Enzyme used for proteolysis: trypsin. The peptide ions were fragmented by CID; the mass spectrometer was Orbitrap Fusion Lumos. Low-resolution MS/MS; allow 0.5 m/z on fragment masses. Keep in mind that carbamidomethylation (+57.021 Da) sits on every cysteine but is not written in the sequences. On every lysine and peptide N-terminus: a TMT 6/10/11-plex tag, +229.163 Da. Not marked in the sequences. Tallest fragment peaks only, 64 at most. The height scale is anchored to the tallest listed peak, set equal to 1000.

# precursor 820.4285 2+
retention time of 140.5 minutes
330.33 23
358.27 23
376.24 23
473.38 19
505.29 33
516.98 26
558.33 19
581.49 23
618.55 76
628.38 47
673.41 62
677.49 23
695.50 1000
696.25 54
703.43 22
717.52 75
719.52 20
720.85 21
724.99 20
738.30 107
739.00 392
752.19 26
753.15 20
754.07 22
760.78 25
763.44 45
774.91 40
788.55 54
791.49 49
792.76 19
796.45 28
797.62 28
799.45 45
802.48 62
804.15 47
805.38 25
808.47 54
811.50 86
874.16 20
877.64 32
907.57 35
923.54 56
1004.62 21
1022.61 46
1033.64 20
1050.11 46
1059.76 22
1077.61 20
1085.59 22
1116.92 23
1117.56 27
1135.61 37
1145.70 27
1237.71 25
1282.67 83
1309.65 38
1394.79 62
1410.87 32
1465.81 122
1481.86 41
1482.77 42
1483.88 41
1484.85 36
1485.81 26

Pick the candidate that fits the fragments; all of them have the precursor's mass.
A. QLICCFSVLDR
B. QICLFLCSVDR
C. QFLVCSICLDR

C

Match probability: 0.99
Marked peaks: a1 330.33, b1 358.27, b2 505.29, b3 618.55, b4 717.52, y6 763.44, p-H2O++ 811.50, b5 877.64, y7 923.54, y8-H2O 1004.62, y8 1022.61, b7-H2O 1059.76, b7 1077.61, y9-H2O 1117.56, y9 1135.61, b8 1237.71, y10 1282.67, b10 1465.81